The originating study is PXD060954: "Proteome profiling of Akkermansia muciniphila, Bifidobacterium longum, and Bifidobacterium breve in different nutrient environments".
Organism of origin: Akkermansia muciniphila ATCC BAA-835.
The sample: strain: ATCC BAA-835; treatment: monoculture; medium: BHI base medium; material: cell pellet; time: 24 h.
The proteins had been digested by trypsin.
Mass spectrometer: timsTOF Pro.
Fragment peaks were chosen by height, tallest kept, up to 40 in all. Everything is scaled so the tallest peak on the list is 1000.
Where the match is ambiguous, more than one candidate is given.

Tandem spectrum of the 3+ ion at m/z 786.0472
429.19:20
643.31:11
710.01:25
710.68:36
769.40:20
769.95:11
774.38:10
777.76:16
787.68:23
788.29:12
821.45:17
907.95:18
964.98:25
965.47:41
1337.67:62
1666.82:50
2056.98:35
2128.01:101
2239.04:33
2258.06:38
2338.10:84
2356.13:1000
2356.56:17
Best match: VEAENFESIHNHQAYAVIER
Certainty: 90%
Calculated mass: 2355.1244 Da
Explained intensity: 80%
Bonds covered: 7 of 19
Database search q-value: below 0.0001
From protein: GTP cyclohydrolase FolE2 (folE2, B2ULP4)
Protein positions: 241-260
Residues the ladder does not order: V1-E2, N5-F6, S8-I9, H10-Q13, A14-R20
Matched peaks: prec at 2356.13 | y18 at 2128.01 | y11 at 1337.67 | y14 at 1666.82 | y17 at 2056.98 | y19-18 at 2239.04 | y18(3+) at 710.01 | b4 at 429.19 | y13(2+) at 769.40 | y7 at 821.45